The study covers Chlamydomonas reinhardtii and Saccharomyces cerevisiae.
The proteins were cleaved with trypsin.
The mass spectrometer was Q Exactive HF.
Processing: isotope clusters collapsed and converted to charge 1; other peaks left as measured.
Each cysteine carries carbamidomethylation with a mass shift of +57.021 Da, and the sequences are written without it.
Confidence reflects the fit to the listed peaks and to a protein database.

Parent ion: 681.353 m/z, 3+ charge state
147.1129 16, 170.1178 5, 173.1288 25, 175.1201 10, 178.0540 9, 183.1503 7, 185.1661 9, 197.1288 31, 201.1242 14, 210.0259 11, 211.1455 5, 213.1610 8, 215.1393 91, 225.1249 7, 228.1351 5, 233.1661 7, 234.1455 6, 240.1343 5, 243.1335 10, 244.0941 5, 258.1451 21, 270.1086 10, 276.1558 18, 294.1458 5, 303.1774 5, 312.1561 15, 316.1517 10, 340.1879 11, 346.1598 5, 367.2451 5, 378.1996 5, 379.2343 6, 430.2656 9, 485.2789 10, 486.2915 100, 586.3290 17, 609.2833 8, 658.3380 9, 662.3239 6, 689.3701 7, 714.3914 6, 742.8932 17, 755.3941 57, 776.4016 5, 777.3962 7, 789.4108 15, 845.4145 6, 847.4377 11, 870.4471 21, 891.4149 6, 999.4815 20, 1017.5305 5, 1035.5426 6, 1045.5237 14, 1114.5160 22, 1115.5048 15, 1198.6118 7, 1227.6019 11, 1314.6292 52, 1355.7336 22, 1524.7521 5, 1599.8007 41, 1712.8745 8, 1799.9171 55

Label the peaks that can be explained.
147.1129  y1
173.1288  int. IS-CO
183.1503  int. PI-CO
201.1242  int. IS
211.1455  int. PI
215.1393  a2
225.1249  b2-H2O
243.1335  b2
258.1451  y2-H2O
270.1086  int. PGD
276.1558  y2
312.1561  b3-H2O
316.1517  int. SLD
340.1879  int. EPI
367.2451  int. PIR
378.1996  y7++
486.2915  y4
609.2833  int. PGDPIE
658.3380  y6
742.8932  y13++
755.3941  y7
1035.5426  b9-H2O
1198.6118  b10-H2O
1355.7336  y12
1599.8007  y14
1712.8745  y15
1799.9171  y16

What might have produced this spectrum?
EISLDEPIRYAPGDPIEK
P(correct): 0.99